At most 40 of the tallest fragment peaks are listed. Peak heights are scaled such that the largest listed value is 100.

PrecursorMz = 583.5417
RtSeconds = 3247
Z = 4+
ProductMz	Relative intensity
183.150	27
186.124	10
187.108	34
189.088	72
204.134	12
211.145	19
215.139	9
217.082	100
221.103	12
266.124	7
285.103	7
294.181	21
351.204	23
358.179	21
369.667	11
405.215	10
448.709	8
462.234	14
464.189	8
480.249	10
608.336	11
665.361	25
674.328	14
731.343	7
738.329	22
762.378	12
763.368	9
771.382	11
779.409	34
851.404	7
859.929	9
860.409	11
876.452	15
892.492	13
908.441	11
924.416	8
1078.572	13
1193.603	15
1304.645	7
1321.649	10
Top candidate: SVSELPIM[Oxidation]HQDWLNGKEFK[Carbamidomethyl]
P(correct): 60%
Also possible: SVSELPIM[Oxidation]HQDWLNGKE[Carbamidomethyl]FK [10%]; SVSELPIM[Oxidation]HQDWLNGK[Carbamidomethyl]EFK [5%]; another sequence or form [25%]
The fragments leave the site open.
Neutral mass: 2330.138 Da
Fragment ions for the first candidate:
| m/z | ion |
|---|---|
| 204.134 | y(1) |
| 351.204 | y(2) |
| 480.249 | y(3) |
| 608.336 | y(4) |
| 665.361 | y(5) |
| 779.409 | y(6) |
| 892.492 | y(7) |
| 1078.572 | y(8) |
| 1193.603 | y(9) |
| 1321.649 | y(10) |
| 859.929 | y(13)^2 |
| 908.441 | y(14)^2 |
| 187.108 | b(2) |
| 186.124 | y(1)-18 |
| 462.234 | y(3)-18 |
| 762.378 | y(6)-17 |
| 1304.645 | y(10)-17 |
| 851.404 | y(13)-17^2 |
| 876.452 | y(14)-64^2 |
| 358.179 | internal-PIM[Oxidation] |
| 405.215 | internal-KEF |
| 738.329 | internal-PIM[Oxidation]HQD |

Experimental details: Proteins were proteolysed with trypsin. The measurements used Q Exactive as the mass spectrometer and HCD for fragmentation.